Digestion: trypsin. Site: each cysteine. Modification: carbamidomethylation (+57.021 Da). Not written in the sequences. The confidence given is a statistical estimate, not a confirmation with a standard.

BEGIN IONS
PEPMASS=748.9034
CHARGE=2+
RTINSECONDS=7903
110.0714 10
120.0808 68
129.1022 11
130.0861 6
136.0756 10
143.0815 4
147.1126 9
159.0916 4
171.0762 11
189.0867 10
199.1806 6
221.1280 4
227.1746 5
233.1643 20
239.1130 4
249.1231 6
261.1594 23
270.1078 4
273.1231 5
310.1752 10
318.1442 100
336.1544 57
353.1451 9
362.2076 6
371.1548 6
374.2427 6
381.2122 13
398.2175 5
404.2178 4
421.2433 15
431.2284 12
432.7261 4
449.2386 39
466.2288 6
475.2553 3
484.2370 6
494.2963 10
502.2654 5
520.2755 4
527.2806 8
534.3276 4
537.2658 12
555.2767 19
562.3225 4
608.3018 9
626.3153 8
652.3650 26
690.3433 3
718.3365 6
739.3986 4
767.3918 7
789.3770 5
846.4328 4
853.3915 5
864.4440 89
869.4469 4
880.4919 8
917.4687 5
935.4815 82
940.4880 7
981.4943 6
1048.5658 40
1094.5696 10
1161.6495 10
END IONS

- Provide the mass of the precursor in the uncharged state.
  1495.792 Da, found by subtracting 1.00728 from the m/z and multiplying the difference by 2.

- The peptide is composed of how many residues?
  The peptide is 14 residues long.

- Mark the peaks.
  y1 +K = 147.1126, y2 +Y = 310.1752, y3 +A = 381.2122, y4 +L = 494.2963, y6 +GT = 652.3650, y7 +D = 767.3918, y8 +P = 864.4440, y8²⁺ = 432.7261, y9 +A = 935.4815, y10 +I = 1048.5658, y11 +L = 1161.6495, b2 +ST = 189.0867, b3 +F = 336.1544, b4 +L = 449.2386, b5 +I = 562.3225, y1-H2O = 129.1022, y1-NH3 = 130.0861, y8-H2O = 846.4328, y9-H2O = 917.4687, b2-H2O = 171.0762, b3-H2O = 318.1442, b4-H2O = 431.2284, a4 = 421.2433, a5 = 534.3276, internal-LI-CO = 199.1806, internal-TF-CO = 221.1280, internal-LI = 227.1746, internal-FL-CO = 233.1643, internal-TF = 249.1231, internal-FL = 261.1594, internal-PDG = 270.1078, internal-TFL = 362.2076, internal-PDGT = 371.1548, internal-FLI = 374.2427, internal-PDGTL = 484.2370, internal-PDGTLA = 555.2767, imm(F) = 120.0808, imm(Y) = 136.0756

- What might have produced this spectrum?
  STFLIAPDGTLAYK
Reliability: 99%

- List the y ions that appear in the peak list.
  y1, y2, y3, y4, y6, y7, y8, y9, y10 and y11.